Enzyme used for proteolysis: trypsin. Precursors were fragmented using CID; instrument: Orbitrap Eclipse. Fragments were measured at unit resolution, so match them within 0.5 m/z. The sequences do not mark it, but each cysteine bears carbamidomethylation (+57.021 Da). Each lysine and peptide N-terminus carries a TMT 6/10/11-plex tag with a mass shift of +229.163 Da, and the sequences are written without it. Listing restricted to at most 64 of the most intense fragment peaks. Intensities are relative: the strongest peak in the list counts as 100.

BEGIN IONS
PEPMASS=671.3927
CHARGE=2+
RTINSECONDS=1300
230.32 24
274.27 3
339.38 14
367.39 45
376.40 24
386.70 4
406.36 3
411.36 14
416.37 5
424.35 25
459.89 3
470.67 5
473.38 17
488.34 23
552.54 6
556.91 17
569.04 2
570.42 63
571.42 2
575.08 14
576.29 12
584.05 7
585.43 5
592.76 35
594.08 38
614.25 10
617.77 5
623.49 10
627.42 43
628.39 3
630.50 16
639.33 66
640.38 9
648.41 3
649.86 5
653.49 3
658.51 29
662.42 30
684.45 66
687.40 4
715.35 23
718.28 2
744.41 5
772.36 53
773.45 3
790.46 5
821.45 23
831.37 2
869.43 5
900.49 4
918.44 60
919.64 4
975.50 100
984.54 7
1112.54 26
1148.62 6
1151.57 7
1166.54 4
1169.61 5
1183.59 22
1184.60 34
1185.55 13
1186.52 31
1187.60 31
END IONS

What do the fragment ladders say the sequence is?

Precursor at m/z 671.3927 and 2+, hence neutral mass 1340.771 Da.

y series | from C-terminus | start H2O + H+ (19.018):
y1 376.40: +357.38 = K(+229.16)
y2 473.38: +96.98 = P
y3 570.42: +97.04 = P
y4 627.42: +57.00 = G
y5 684.45: +57.03 = G
y6 821.45: +137.00 = H
y7 918.44: +96.99 = P
y8 975.50: +57.06 = G
The whole peptide (MH+) lies 366.28 above the last y ion, matching H with the terminal +229.16

b ions read from the N-terminal end; the starting point is a proton (1.007):
b1 367.39: +366.38 = H with the terminal +229.16
b2 424.35: +56.96 = G
b4 658.51: +234.16 = a gap consistent with A + Y, or F + S, or H + P, or M(+15.99) + S
b5 715.35: +56.84 = G
b6 772.36: +57.01 = G
b7 869.43: +97.07 = P
The whole peptide (MH+ - H2O) lies 454.34 above the last b ion, matching a gap consistent with K(+229.16) + P

Peptide matched to the spectrum: HGPHGGPPK, computed mass 1340.772 Da.

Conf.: high
Peaks accounted for:
339.38: a1
367.39: b1
376.40: y1
406.36: b2-H2O
411.36: y6++
424.35: b2
459.89: y7++
473.38: y2
488.34: y8++
570.42: y3
571.42: y3 isotope
627.42: y4
628.39: y4 isotope
658.51: b4
662.42: p-H2O++
684.45: y5
687.40: a5
715.35: b5
744.41: a6
772.36: b6
773.45: b6 isotope
821.45: y6
869.43: b7
900.49: y7-H2O
918.44: y7
975.50: y8